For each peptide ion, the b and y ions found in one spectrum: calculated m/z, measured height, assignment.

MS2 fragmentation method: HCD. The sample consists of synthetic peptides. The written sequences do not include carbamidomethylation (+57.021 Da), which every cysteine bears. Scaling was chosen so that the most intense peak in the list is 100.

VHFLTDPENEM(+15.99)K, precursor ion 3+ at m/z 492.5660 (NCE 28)
147.113	9	y1
237.135	25	b2
294.148	8	y2
299.671	3	b5^2
357.184	3	b6^2
382.168	100	y6^2
384.203	28	b3
405.711	4	b7^2
423.191	4	y3
439.682	4	y7^2
497.287	18	b4
537.234	34	y4
598.335	7	b5
666.276	13	y5
713.362	43	b6
763.329	24	y6
810.414	2	b7
878.356	2	y7
939.457	1	b8

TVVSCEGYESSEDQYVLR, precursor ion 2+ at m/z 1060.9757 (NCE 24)
175.119	23	y1
201.123	67	b2
288.203	49	y2
300.192	31	b3
387.224	13	b4
387.271	38	y3
550.335	28	y4
676.297	21	b6
678.393	18	y5
733.319	13	b7
793.420	23	y6
867.867	23	y14^2
896.382	13	b8
911.383	46	y15^2
922.463	23	y7
960.918	56	y16^2
1009.495	54	y8
1025.424	23	b9
1096.527	100	y9
1112.456	5	b10
1225.570	79	y10
1328.531	5	b12
1388.633	38	y11
1445.654	79	y12
1574.697	41	y13
1734.728	23	y14
1821.760	36	y15
1920.828	10	y16

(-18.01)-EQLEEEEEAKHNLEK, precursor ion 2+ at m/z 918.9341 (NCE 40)
147.113	15	y1
240.098	100	b2
276.155	16	y2
353.182	67	b3
389.239	8	y3
420.240	1	y7^2
482.225	14	b4
503.282	23	y4
549.283	2	y9^2
611.267	4	b5
640.341	33	y5
678.326	2	y11^2
724.818	3	b12^2
740.310	1	b6
768.436	9	y6
839.473	9	y7
968.516	4	y8
1097.559	5	y9
1226.601	4	y10
1355.644	3	y11
1448.629	1	b12
1484.686	1	y12

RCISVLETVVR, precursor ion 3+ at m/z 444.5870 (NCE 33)
175.119	57	y1
259.131	5	b4^2
274.187	22	y2
317.139	4	b2
373.256	16	y3
430.223	12	b3
474.303	73	y4
517.255	50	b4
588.326	64	y10^2
603.346	88	y5
616.324	100	b5
716.430	32	y6
729.408	23	b6

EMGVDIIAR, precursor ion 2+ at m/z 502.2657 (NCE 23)
175.119	5	y1
246.156	21	y2
261.090	12	b2
318.112	4	b3
343.713	2	y6^2
359.240	35	y3
372.224	4	y7^2
417.180	3	b4
437.744	5	y8^2
472.324	21	y4
587.351	100	y5
645.291	1	b6
686.420	5	y6
743.441	52	y7
874.482	1	y8

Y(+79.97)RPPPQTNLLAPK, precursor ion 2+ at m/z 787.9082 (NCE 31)
147.113	11	y1
244.166	100	y2
315.203	28	y3
400.138	33	b2
410.181	2	b6^2
428.287	5	y4
460.705	3	b7^2
517.726	14	b8^2
574.268	33	b9^2
588.343	6	y11^2
594.244	1	b4
630.810	8	b10^2
666.329	9	b11^2
819.355	7	b6
920.403	1	b7
981.573	2	y9
1034.446	11	b8
1078.625	1	y10
1147.530	14	b9
1175.678	22	y11
1260.614	31	b10
1331.651	65	b11